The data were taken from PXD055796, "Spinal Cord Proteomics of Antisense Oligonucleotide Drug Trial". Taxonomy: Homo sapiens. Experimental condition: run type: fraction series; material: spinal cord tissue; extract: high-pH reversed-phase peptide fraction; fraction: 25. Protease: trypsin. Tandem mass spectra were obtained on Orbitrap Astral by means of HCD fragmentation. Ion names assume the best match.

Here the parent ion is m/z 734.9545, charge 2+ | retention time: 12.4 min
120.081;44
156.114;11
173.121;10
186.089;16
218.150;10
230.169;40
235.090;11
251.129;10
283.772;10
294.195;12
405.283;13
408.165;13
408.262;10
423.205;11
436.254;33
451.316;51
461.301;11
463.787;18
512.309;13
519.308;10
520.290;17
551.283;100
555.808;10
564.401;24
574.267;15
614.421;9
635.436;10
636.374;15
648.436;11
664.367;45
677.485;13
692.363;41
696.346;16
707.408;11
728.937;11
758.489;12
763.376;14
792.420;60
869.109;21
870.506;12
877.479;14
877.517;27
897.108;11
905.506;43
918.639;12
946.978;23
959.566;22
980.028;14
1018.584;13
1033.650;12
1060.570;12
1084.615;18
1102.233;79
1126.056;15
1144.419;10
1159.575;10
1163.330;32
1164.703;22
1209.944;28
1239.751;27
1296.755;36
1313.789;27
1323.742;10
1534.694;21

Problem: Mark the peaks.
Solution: 551.283: b2; 792.420: b5; 451.316: y1; 664.367: b3; 905.506: b6; 436.254: b1; 564.401: y2; 636.374: a3; 1018.584: b7; 677.485: y3; 1033.650: y7; 918.639: y6; 408.262: a1

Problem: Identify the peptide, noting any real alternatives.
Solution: [+304.2071]-MDLAGLLK[+304.2071] (very high, 99%)

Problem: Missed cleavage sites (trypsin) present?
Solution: No missed cleavages.

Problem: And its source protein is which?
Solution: 1-acyl-sn-glycerol-3-phosphate acyltransferase delta (AGPAT4, Q9NRZ5), residues 1 to 8.

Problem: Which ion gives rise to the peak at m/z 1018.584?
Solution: What appears at m/z 1018.584 is b7, namely the first 7 residues (MDLAGLL), charge 1+.